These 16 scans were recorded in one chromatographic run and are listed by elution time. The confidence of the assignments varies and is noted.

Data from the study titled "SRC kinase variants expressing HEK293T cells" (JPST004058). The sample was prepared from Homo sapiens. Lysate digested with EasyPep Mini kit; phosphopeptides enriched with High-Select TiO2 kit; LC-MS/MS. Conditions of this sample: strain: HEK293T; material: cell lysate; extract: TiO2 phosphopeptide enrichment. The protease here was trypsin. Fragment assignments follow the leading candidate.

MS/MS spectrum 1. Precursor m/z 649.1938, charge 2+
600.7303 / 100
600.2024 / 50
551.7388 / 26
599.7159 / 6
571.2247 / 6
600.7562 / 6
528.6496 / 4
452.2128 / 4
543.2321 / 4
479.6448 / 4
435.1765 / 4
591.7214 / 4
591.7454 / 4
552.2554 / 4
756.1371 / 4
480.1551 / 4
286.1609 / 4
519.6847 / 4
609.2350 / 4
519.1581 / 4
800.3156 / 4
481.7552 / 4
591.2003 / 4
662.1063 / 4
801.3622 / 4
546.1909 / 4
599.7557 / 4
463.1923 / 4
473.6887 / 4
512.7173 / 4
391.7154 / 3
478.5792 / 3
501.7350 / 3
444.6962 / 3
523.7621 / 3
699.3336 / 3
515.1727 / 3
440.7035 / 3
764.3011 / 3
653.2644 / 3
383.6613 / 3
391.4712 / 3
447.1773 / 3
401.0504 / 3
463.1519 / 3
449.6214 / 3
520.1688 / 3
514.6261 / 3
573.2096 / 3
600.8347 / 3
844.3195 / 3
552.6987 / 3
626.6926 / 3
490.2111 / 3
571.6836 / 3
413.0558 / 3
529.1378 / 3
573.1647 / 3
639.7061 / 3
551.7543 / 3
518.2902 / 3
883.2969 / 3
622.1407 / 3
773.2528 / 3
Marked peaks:
mz,ion
435.1765,y7-H3PO4++
529.1378,b4-H3PO4
600.2024,parent-H3PO4++
653.2644,y5-H2O
800.3156,y6
Best match: S[+79.9663]YS[+79.9663]EHDDER - 0.45 or SY[+79.9663]S[+79.9663]EHDDER - 0.30 or S[+79.9663]Y[+79.9663]SEHDDER - 0.10
Source protein: Nuclear RNA export factor 1 (NXF1, Q9UBU9)
Neutral mass: 1296.373 Da

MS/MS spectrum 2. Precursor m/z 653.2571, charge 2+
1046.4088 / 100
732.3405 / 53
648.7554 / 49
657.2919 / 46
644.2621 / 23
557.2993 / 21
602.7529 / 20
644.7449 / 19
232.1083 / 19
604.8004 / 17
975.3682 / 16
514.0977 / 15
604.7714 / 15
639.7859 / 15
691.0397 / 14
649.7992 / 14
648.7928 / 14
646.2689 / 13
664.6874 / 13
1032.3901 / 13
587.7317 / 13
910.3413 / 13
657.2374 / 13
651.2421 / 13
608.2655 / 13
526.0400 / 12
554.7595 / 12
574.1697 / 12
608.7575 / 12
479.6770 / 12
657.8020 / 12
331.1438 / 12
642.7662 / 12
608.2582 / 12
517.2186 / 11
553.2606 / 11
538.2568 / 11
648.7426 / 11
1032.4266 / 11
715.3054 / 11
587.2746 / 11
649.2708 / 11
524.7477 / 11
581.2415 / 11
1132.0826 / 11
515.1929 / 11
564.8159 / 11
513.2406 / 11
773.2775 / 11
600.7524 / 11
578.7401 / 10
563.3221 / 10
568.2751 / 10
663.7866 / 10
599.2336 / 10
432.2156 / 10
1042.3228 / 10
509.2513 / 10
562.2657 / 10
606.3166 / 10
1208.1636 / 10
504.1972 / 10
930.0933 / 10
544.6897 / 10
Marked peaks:
mz,ion
232.1083,a2
331.1438,b3
479.6770,y7-NH3++
515.1929,y8-NH3++
574.1697,b4
644.7449,parent-NH3++
715.3054,y6-NH3
732.3405,y6
975.3682,y7
1046.4088,y8
Best match: C[+57.0215]VAY[+79.9663]NNQSNR - 0.90
Chemical formula: C48H77N18O21PS
Share of listed intensity explained: 26%
Bonds covered: 3 of 9
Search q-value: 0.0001
Source protein: U3 small nucleolar RNA-associated protein 4 homolog (UTP4, Q969X6)
Neutral mass: 1304.500 Da

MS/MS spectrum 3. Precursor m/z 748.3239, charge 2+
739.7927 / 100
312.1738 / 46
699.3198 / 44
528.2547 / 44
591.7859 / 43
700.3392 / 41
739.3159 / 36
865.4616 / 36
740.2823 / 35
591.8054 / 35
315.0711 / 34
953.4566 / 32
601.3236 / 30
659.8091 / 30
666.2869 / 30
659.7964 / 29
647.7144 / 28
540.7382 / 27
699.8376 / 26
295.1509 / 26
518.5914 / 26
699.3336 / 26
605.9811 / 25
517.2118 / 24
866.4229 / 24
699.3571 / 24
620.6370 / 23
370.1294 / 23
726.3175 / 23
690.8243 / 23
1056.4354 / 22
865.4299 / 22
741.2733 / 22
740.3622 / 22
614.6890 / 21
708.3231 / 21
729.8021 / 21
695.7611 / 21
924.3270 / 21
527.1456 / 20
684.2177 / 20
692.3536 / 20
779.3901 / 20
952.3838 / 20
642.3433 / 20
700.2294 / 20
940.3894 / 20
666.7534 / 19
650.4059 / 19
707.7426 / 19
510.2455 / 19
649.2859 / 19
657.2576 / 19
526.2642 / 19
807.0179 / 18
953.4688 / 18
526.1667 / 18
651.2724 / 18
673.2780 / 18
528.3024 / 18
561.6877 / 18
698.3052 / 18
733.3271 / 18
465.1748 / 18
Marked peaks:
mz,ion
295.1509,y2-NH3
312.1738,y2
315.0711,b2
510.2455,y4-H2O
526.1667,b4-H2O
527.1456,b4-NH3
528.2547,y4
699.3336,parent-H3PO4++
699.8376,parent-H3PO4++ 13C
700.2294,b6-H2O
700.3392,parent-H3PO4++ 13C2
739.3159,parent-H2O++
739.7927,parent-NH3++
865.4299,y7
Best match: AY[+79.9663]TQSSHLSEHR - 0.60 or AYTQS[+79.9663]SHLSEHR - 0.25 or something unlisted - 0.15
Source protein: Zinc finger protein 195 (ZNF195, O14628)
Neutral mass: 1494.633 Da

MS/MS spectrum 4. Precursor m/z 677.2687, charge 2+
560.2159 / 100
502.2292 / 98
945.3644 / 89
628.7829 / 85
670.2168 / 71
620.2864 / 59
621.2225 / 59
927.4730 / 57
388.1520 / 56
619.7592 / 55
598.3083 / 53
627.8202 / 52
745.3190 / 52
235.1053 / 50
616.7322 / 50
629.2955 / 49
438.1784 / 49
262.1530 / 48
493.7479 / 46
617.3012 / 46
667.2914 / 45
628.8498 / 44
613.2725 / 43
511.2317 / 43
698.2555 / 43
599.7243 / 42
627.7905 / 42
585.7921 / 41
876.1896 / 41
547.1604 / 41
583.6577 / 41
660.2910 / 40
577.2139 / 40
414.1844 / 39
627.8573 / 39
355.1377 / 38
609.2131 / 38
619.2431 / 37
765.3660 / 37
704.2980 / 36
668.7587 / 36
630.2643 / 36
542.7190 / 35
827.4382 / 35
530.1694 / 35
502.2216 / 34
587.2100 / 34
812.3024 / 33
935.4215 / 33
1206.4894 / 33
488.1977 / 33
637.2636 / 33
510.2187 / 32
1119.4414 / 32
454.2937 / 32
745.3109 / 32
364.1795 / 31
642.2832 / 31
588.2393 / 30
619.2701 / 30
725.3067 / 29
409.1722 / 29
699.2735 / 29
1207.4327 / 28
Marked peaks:
mz,ion
235.1053,b2
262.1530,y2
409.1722,b4
510.2187,b5
511.2317,y10-H3PO4++
560.2159,y10++
587.2100,y5
617.3012,y6-H3PO4
668.7587,parent-NH3++
698.2555,y6-NH3
945.3644,y8
1119.4414,y10
Best match: FSSSTEQS[+79.9663]SASR - 0.45 or FSSSTEQSS[+79.9663]ASR - 0.30 or FSSSTEQSSAS[+79.9663]R - 0.20
Neutral mass: 1352.523 Da

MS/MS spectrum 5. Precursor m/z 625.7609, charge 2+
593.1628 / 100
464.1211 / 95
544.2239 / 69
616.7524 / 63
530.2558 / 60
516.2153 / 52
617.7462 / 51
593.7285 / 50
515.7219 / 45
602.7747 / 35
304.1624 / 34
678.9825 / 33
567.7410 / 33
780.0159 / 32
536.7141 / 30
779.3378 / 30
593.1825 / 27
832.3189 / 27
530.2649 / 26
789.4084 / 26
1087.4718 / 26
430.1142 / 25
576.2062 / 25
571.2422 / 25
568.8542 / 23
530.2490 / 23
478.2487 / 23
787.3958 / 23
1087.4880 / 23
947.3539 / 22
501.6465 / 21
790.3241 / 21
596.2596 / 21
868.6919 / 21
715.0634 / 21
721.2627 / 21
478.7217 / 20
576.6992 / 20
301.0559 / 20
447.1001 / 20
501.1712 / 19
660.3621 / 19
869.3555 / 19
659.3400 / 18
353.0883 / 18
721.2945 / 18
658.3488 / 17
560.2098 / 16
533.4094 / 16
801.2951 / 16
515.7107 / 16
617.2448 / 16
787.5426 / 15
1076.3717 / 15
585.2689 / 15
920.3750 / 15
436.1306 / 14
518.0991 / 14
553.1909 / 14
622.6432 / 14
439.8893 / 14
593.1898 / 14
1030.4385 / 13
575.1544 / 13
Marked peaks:
mz,ion
304.1624,y2
436.1306,a3
464.1211,b3
501.1712,internal Y[+79.9663]EK
515.7107,y7++
530.2558,y4
544.2239,y8++
575.1544,b4-H2O
593.1628,b4
616.7524,parent-H2O++
617.2448,parent-NH3++
658.3488,y5
721.2627,b5
787.3958,y6
801.2951,b6-NH3
947.3539,b7
1030.4385,y7
Best match: YGY[+79.9663]EKPEER - 0.98
Chemical formula: C52H76N13O21P
Share of listed intensity explained: 35%
Bonds covered: 6 of 8
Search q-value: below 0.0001
Source protein: Ubiquitin-conjugating enzyme E2 G1 (UBE2G1, P62253)
Neutral mass: 1249.507 Da

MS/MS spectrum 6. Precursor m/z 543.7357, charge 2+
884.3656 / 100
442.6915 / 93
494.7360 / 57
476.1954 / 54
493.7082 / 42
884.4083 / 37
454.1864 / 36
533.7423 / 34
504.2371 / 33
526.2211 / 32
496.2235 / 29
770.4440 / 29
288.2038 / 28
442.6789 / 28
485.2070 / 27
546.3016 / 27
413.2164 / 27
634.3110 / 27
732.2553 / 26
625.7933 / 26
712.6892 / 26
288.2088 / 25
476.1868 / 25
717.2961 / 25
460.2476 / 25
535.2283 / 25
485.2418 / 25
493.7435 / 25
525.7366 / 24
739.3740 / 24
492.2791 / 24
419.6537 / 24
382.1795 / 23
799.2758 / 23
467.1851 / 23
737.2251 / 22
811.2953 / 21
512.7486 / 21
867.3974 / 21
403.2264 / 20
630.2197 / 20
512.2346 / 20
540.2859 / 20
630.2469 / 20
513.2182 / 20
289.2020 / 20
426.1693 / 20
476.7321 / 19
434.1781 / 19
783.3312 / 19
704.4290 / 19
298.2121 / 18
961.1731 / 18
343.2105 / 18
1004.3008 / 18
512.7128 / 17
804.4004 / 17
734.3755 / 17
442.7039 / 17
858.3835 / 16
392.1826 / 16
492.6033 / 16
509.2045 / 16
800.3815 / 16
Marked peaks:
mz,ion
288.2038,y2
403.2264,y3
434.1781,y6-NH3++
442.6915,y6++
535.2283,parent-NH3++
540.2859,y4
783.3312,y5
799.2758,b6
884.3656,y6
Best match: TTTY[+79.9663]HDLR - 0.99
Chemical formula: C43H68N13O18P
Share of listed intensity explained: 20%
Bonds covered: 5 of 7
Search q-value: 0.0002
Source protein: Msx2-interacting protein (SPEN, Q96T58)
Neutral mass: 1085.457 Da

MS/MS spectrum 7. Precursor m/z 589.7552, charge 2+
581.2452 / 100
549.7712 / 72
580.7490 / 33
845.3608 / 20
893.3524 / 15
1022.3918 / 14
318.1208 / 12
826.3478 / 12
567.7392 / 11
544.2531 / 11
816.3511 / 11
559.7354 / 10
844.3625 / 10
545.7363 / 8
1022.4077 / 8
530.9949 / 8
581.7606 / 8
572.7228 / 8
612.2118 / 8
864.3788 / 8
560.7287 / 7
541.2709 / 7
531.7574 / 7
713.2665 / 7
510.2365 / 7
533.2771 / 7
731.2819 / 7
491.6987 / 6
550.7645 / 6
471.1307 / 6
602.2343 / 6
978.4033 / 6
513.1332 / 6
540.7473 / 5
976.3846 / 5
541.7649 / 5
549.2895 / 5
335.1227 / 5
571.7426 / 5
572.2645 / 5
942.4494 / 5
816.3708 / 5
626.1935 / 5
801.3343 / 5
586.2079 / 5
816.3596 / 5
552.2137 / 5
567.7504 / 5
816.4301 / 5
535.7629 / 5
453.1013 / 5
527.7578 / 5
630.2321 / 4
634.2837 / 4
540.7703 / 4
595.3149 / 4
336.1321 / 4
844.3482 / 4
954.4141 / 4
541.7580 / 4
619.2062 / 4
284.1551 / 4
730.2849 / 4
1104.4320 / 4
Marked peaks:
mz,ion
318.1208,y2-NH3
540.7703,parent-H3PO4++
549.2895,y4
580.7490,parent-H2O++
581.2452,parent-NH3++
602.2343,a4
612.2118,b4-H2O
630.2321,b4
713.2665,b5-H2O
731.2819,b5
816.3708,a6
826.3478,b6-H2O
844.3625,b6
893.3524,y6
1022.4077,y7
Best match: REY[+79.9663]TTIC[+57.0215]R - 0.99
Chemical formula: C45H76N15O18PS
Share of listed intensity explained: 38%
Bonds covered: 5 of 7
Source protein: Interferon-inducible double-stranded RNA-dependent protein kinase activator A (PRKRA, O75569)
Neutral mass: 1177.496 Da

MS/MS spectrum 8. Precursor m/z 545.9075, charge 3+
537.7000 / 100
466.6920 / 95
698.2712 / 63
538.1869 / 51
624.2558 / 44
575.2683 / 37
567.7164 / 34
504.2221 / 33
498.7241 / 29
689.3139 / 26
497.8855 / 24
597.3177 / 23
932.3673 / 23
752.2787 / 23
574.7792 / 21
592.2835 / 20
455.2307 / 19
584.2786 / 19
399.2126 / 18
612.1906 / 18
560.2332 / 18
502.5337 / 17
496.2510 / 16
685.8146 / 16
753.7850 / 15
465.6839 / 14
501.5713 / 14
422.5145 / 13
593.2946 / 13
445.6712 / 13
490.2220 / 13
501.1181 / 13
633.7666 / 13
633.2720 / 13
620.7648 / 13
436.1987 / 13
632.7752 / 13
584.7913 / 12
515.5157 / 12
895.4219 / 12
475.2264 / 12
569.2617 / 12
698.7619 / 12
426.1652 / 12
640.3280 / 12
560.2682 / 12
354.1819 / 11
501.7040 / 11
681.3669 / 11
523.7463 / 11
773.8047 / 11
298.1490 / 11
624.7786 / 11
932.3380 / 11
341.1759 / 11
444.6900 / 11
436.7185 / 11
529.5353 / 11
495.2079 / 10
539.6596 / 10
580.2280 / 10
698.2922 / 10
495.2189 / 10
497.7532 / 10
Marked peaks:
mz,ion
399.2126,y3
444.6900,y7-H2O++
455.2307,y8-H3PO4++
495.2189,y8-H2O++
504.2221,y8++
560.2332,y9-NH3++
597.3177,y5
624.2558,y10-NH3++
632.7752,y10++
633.2720,y10++ 13C
640.3280,y11-H3PO4++
689.3139,y11++
Best match: EEIQETQT[+79.9663]PTHSR - 0.60 or EEIQET[+79.9663]QTPTHSR - 0.25 or EEIQETQTPT[+79.9663]HSR - 0.05
Source protein: MKI67 FHA domain-interacting nucleolar phosphoprotein (NIFK, Q9BYG3)
Neutral mass: 1634.701 Da

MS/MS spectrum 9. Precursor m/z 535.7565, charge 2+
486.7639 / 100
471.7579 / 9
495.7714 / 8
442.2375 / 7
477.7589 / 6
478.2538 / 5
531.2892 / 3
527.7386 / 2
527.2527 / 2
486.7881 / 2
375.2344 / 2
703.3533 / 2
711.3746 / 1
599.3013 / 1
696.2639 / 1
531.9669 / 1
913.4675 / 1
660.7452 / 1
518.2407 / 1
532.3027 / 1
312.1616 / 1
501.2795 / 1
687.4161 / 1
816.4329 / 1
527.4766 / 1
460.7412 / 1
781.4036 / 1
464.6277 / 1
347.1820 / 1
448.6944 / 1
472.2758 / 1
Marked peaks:
mz,ion
375.2344,y3
442.2375,b4
448.6944,b8++
486.7639,parent-H3PO4++
531.2892,y5-H3PO4
696.2639,b6
711.3746,b7-H3PO4
816.4329,y8-H3PO4
Best match: RLGDS[+79.9663]SLSR - 0.55 or RLGDSS[+79.9663]LSR - 0.45
Source protein: Eukaryotic translation initiation factor 3 subunit A (EIF3A, Q14152)
Neutral mass: 1069.498 Da

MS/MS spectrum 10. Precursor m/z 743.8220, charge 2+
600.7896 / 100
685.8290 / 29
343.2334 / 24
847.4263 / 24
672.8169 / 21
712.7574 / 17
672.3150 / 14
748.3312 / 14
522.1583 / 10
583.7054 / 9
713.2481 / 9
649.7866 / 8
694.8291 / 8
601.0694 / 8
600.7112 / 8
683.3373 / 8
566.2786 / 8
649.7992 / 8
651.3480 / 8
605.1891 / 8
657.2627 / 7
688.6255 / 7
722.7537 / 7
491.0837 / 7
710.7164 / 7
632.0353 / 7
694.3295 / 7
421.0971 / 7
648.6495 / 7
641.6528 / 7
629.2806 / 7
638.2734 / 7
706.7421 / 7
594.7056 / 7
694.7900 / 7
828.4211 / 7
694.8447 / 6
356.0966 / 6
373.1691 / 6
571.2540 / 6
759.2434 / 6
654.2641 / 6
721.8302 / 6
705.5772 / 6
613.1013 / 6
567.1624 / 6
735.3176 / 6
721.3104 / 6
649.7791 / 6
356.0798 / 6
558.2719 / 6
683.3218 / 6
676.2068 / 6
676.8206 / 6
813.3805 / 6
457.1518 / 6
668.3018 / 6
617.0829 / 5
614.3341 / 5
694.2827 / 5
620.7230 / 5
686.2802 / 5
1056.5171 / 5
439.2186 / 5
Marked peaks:
mz,ion
343.2334,y3
356.0798,b3
373.1691,internal PSTS
522.1583,b5-H2O
566.2786,y11++
600.7896,y12-H3PO4++
649.7791,y12++
694.8291,parent-H3PO4++
735.3176,parent-NH3++
828.4211,y8-H2O
Best match: STS[+79.9663]PSTSSEAEPVK - 0.55 or something unlisted - 0.45
Neutral mass: 1485.629 Da

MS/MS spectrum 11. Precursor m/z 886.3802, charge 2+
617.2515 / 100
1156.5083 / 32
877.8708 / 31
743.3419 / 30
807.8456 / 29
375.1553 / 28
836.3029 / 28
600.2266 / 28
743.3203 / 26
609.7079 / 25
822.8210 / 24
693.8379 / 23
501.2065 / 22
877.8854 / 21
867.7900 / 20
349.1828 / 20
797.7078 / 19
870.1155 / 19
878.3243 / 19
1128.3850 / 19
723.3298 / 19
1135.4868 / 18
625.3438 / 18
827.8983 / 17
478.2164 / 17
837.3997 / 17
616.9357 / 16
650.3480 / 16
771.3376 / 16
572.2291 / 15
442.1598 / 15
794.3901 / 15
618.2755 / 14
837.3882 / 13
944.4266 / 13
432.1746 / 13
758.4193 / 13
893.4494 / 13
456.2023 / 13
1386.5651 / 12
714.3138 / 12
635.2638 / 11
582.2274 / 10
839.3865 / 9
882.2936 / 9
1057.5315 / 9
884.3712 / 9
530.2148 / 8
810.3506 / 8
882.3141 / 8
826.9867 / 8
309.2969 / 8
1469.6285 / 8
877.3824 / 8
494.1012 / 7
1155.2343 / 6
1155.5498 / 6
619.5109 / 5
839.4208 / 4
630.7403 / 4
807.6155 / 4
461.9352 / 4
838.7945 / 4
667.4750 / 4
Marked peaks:
mz,ion
349.1828,y3
375.1553,b4
600.2266,b6-NH3
617.2515,b6
650.3480,y6
693.8379,y14-H3PO4++
714.3138,b7
794.3901,y8
837.3882,parent-H3PO4++
877.3824,parent-H2O++
877.8708,parent-NH3++
1057.5315,y11-H3PO4
Best match: ASESNQPS[+79.9663]PGSTLSSSR - 0.80 or ASESNQPSPGS[+79.9663]TLSSSR - 0.05
Source protein: Nuclear receptor subfamily 6 group A member 1 (NR6A1, Q15406)
Neutral mass: 1770.746 Da

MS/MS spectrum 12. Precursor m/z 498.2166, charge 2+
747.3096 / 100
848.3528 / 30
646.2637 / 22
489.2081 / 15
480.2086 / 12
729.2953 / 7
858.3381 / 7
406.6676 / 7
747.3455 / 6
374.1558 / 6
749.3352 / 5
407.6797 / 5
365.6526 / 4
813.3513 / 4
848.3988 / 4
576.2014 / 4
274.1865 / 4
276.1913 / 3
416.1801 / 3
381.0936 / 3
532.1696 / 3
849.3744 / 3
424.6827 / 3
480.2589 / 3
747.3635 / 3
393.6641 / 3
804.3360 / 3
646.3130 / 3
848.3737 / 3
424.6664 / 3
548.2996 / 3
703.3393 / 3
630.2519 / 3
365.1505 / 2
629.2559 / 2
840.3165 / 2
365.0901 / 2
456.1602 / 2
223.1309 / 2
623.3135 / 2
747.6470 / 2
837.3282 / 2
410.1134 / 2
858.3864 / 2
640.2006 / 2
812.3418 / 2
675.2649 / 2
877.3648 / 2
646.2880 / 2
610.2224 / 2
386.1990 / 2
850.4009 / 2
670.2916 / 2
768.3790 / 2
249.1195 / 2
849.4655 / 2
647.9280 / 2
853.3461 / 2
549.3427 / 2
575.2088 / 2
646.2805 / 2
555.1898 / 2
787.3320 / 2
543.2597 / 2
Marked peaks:
mz,ion
249.1195,b2
274.1865,y2
365.1505,y5-H2O++
374.1558,y5++
386.1990,y3-NH3
424.6827,y6++
489.2081,parent-H2O++
646.2637,y4
729.2953,y5-H2O
747.3096,y5
848.3528,y6
Best match: FTTY[+79.9663]EVR - 0.98
Chemical formula: C42H63N10O16P
Share of listed intensity explained: 55%
Bonds covered: 4 of 6
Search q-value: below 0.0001
Source protein: Sorting nexin-12 (SNX12, Q9UMY4)
Neutral mass: 994.419 Da

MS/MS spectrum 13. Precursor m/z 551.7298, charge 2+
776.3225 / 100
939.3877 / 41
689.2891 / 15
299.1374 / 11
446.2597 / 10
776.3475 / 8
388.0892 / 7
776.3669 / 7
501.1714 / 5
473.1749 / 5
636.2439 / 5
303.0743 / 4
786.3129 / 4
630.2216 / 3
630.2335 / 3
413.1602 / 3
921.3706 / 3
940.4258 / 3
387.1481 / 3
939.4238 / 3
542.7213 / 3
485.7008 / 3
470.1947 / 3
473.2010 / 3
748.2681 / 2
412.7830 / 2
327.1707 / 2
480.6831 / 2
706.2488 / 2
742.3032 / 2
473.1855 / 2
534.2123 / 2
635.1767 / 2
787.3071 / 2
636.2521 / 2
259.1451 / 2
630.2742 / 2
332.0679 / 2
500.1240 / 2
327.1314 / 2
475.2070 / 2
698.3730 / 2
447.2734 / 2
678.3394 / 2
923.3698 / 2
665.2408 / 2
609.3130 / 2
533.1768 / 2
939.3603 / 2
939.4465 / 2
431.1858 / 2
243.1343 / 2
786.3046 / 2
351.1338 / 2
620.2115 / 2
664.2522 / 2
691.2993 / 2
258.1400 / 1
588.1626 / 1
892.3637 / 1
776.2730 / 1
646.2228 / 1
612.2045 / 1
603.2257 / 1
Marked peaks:
mz,ion
243.1343,internal LE
258.1400,y2-H2O
299.1374,a2
327.1314,b2
388.0892,internal SY[+79.9663]G
446.2597,y4
470.1947,y7++
501.1714,internal SY[+79.9663]GL
542.7213,parent-H2O++
689.2891,y5
776.3225,y6
921.3706,y7-H2O
939.3877,y7
Best match: YYSY[+79.9663]GLEK - 0.98
Chemical formula: C49H68N9O18P
Share of listed intensity explained: 62%
Bonds covered: 4 of 7
Source protein: La-related protein 1 (LARP1, Q6PKG0)
Neutral mass: 1101.445 Da

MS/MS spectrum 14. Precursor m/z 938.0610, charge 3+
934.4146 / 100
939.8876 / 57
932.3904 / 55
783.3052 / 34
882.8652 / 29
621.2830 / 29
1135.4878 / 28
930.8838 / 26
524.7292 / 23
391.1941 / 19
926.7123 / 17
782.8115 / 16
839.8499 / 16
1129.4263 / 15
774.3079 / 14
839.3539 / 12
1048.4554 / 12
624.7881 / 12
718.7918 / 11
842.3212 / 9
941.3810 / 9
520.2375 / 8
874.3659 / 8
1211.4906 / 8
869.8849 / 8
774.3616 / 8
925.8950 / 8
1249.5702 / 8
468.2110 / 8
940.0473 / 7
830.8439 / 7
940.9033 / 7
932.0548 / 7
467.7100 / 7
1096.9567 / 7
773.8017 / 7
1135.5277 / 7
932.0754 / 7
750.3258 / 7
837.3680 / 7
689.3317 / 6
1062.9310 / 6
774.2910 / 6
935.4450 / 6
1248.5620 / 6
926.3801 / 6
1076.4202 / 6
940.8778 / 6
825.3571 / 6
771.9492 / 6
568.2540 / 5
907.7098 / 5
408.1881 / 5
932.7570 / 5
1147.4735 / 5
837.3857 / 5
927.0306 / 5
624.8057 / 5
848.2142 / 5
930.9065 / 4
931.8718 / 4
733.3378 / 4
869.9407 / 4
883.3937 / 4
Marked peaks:
mz,ion
391.1941,y3
408.1881,b8-H2O++
467.7100,y8++
468.2110,y8++ 13C
520.2375,y4
524.7292,y9++
568.2540,y10++
621.2830,y5
624.7881,y11++
689.3317,b6
750.3258,y6
773.8017,b14-H2O++
774.2910,b14-NH3++
782.8115,b14++
830.8439,b15-NH3++
837.3680,y7
839.3539,b15++
839.8499,b15++ 13C
874.3659,b16-NH3++
882.8652,b16++
930.8838,b17-H2O++
932.0548,parent-H2O+++
932.3904,parent-NH3+++
934.4146,y8
939.8876,b17++
1048.4554,y9
1076.4202,b9
1135.4878,y10
1211.4906,b22++
1248.5620,y11
1249.5702,y11 13C
Best match: RGPNYTSGY[+79.9663]GTNSELSNPSETESER - 0.65 or RGPNY[+79.9663]TSGYGTNSELSNPSETESER - 0.20 or something unlisted - 0.15
Source protein: RNA-binding protein FXR1 (FXR1, P51114)
Neutral mass: 2811.161 Da

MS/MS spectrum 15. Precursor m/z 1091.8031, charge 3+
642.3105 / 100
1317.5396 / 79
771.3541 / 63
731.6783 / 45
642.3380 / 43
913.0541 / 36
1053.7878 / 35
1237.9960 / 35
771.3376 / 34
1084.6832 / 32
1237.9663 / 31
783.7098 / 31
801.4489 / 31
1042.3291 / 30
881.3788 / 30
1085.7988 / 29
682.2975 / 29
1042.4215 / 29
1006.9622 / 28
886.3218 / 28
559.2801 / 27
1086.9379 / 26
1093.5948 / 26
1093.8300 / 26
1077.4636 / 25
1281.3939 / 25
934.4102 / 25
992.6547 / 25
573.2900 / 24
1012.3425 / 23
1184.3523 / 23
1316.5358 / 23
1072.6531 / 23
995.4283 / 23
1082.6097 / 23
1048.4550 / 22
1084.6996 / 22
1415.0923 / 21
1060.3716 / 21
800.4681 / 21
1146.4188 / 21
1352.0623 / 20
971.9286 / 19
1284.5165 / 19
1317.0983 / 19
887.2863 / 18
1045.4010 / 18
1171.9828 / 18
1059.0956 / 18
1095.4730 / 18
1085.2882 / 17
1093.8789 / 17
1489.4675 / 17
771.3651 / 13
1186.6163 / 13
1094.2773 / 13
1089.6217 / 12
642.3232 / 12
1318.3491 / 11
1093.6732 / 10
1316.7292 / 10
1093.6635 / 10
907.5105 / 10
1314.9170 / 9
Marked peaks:
mz,ion
573.2900,b6
642.3105,y6
771.3541,y7
934.4102,y8
1045.4010,y18++
1048.4550,y9
1085.7988,parent-H2O+++
1316.5358,b24++
1415.0923,y26++
Best match: ITETGAVKPTGEC[+57.0215]SGEQS[+79.9663]PDTNYEPPGEDK - 0.50 or something unlisted - 0.50
Neutral mass: 3272.387 Da

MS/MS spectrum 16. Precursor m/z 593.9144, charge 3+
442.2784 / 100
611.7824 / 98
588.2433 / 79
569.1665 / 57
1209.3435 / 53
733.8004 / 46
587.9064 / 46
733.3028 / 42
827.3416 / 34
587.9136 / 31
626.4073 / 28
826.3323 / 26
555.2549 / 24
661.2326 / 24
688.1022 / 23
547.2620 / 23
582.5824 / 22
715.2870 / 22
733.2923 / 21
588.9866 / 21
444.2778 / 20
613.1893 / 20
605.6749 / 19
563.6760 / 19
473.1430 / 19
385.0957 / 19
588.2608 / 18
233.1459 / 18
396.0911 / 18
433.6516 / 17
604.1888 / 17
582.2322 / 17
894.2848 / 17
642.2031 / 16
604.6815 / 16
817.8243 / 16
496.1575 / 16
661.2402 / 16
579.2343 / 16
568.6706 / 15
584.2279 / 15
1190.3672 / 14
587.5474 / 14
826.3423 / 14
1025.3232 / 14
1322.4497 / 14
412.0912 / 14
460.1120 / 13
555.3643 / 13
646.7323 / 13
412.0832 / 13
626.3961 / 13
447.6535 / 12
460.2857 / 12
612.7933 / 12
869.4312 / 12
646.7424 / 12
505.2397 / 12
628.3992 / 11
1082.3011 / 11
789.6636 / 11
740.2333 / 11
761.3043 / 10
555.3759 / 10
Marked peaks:
mz,ion
442.2784,y4
460.1120,internal Y[+79.9663]ES
547.2620,y9++
555.3643,y5
568.6706,b7-H2O++
569.1665,b7-NH3++
587.9136,parent-H2O+++
588.2433,parent-NH3+++
604.1888,b8-H2O++
604.6815,b8-NH3++
611.7824,y10++
613.1893,b8++
626.3961,y6
661.2326,b9-NH3++
733.3028,y11++
733.8004,y11++ 13C
817.8243,y12-NH3++
826.3423,y12++
869.4312,y7
894.2848,b6-NH3
Best match: QWY[+79.9663]ESHY[+79.9663]ALPLGR - 0.99
Chemical formula: C76H108N20O26P2
Share of listed intensity explained: 45%
Bonds covered: 8 of 12
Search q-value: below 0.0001
Source protein: Small ribosomal subunit protein eS8 (RPS8, P62241)
Neutral mass: 1778.721 Da